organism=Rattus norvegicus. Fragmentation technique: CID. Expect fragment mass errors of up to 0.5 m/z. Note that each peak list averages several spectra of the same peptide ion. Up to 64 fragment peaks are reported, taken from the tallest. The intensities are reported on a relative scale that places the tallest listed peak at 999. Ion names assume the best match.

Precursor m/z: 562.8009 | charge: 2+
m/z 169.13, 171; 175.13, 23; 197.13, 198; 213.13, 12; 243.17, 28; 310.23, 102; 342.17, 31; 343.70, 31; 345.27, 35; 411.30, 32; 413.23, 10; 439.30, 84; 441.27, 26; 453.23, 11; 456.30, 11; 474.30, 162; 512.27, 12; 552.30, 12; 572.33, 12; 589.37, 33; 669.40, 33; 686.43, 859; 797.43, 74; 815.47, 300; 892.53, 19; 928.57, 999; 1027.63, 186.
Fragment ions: 175.13 y1 +R; 345.27 y3 +VA; 474.30 y4 +E; 589.37 y5 +D; 686.43 y6 +P; 343.70 y6++; 815.47 y7 +E; 928.57 y8 +L; 1027.63 y9 +V; 197.13 b2 +PV; 310.23 b3 +L; 439.30 b4 +E; 456.30 y4-H2O; 572.33 y5-NH3; 669.40 y6-NH3; 797.43 y7-H2O; 169.13 a2; 411.30 a4
Candidate sequences:
* PVLEPDEVAR, 0.99
Modified residues: none; Chemical formula: C49H81N13O17; Calculated mass: 1123.5873 Da; Explained intensity: 95%; Bonds covered: 8 of 9